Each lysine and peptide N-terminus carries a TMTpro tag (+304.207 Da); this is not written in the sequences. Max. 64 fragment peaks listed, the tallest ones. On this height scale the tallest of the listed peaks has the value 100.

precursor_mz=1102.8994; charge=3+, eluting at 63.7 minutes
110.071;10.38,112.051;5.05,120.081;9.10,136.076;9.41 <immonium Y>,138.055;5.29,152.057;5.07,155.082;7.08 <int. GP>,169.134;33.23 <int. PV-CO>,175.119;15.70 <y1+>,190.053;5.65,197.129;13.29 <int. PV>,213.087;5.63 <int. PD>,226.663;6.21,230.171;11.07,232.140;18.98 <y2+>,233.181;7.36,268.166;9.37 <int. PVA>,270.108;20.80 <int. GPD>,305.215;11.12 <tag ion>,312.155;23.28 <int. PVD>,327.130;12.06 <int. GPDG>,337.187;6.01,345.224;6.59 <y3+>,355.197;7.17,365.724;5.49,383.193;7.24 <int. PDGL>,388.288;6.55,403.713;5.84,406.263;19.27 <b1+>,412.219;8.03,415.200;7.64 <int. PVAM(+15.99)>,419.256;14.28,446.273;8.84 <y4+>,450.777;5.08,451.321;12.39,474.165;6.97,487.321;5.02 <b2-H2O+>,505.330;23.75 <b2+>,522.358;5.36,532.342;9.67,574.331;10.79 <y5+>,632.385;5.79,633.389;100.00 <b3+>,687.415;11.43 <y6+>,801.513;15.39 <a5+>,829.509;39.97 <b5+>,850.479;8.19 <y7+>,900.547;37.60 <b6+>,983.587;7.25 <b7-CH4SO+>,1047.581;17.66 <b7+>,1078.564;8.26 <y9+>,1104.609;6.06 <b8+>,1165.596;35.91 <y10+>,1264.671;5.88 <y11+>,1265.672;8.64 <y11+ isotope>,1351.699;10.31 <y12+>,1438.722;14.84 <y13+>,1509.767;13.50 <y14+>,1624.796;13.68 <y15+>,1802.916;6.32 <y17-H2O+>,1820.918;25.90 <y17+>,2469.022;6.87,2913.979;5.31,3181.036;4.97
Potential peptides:
1. TVQPVAM(+15.99)GPDGLPVDASSVSNNYIQTLGR (0.99)
Elemental formula: C136[13C]7H233N37[15N]2O48S
Mass error: -3.7 ppm
Intensity explained: 78%
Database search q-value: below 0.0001
Species: Homo sapiens
Measured neutral mass: 3305.676 Da

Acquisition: Sample species: Homo sapiens. Sample details: strain: LNCaP; material: nuclear lysate. The protease here was trypsin. Instrument: Orbitrap Exploris 480; fragmentation: HCD.